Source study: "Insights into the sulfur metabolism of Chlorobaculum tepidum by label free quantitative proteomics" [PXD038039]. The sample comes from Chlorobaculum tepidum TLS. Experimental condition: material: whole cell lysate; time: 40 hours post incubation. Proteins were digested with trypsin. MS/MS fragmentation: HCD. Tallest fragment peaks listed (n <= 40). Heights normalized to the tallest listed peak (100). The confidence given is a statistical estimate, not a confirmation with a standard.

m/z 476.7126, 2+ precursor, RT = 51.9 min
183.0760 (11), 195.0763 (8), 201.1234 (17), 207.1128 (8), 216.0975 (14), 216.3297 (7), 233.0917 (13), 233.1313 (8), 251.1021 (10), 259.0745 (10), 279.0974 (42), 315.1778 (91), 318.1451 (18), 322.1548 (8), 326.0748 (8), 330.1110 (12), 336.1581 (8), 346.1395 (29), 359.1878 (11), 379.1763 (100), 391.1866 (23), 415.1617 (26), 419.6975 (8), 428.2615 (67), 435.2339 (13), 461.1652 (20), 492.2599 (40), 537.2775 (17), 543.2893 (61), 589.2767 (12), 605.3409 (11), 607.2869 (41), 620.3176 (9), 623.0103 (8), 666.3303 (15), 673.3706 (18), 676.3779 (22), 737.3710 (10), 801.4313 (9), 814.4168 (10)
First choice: [Glu->pyro-Glu]-EAYDLGM[Oxidation]R
Estimated probability: 0.75
Not ruled out: none in contention
Observed mass: 951.411 Da
Assigned peaks: b2 183.0760 | y3-CH4SO 315.1778 | a3 318.1451 | y2 322.1548 | b3 346.1395 | y3 379.1763 | y4-CH4SO 428.2615 | b4 461.1652 | y4 492.2599 | y5-CH4SO 543.2893 | y5-H2O 589.2767 | y5 607.2869